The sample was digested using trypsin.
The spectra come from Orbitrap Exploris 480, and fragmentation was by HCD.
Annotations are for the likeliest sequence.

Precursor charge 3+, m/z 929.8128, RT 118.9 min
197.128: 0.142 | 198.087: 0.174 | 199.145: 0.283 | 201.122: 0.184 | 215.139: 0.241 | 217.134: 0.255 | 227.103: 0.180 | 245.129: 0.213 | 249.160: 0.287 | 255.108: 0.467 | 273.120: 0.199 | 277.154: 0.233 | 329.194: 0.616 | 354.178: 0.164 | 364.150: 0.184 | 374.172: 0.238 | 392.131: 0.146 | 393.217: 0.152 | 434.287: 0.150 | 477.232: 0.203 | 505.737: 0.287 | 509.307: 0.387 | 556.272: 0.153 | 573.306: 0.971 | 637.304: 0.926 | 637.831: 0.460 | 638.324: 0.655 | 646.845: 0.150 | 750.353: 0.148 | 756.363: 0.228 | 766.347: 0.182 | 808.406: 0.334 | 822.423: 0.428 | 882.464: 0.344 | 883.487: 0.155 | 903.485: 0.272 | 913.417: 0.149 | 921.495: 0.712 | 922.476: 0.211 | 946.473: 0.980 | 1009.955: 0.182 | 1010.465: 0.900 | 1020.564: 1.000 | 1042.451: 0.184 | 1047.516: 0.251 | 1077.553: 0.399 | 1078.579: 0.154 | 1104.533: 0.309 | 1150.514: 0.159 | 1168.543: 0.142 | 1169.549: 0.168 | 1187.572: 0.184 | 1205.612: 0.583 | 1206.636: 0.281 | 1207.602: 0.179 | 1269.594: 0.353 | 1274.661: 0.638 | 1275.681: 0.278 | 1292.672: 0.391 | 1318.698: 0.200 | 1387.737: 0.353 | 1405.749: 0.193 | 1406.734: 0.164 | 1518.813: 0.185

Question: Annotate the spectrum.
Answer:
  393.217 y3
  637.304 y5
  766.347 y6
  913.417 y7
  1010.465 y8
  505.737 y8^2+
  556.272 y9^2+
  1168.543 y10
  1269.594 y11
  199.145 b2
  354.178 b6^2+
  808.406 b7
  921.495 b8
  1020.564 b9
  1292.672 b12
  646.845 b12^2+
  1405.749 b13
  573.306 y5-CH4SO
  946.473 y8-CH4SO
  1047.516 y9-CH4SO
  1104.533 y10-CH4SO
  1150.514 y10-H2O
  903.485 b8-H2O
  1274.661 b12-H2O
  637.831 b12-H2O^2+
  638.324 b12-NH3^2+
  1387.737 b13-H2O
  197.128 int. TI-H2O
  201.122 int. SI
  215.139 int. TI
  217.134 int. PF-CO
  227.103 int. EP
  245.129 int. PF
  255.108 int. GQS-H2O
  273.120 int. GQS
  374.172 int. PFE
  392.131 int. PM[+15.9949]M[+15.9949]
  1169.549 y10 iso1

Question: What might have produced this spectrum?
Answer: VVGWQHTIVGQSIITGTPFEPM[+15.9949]M[+15.9949]VK
Match probability: 0.99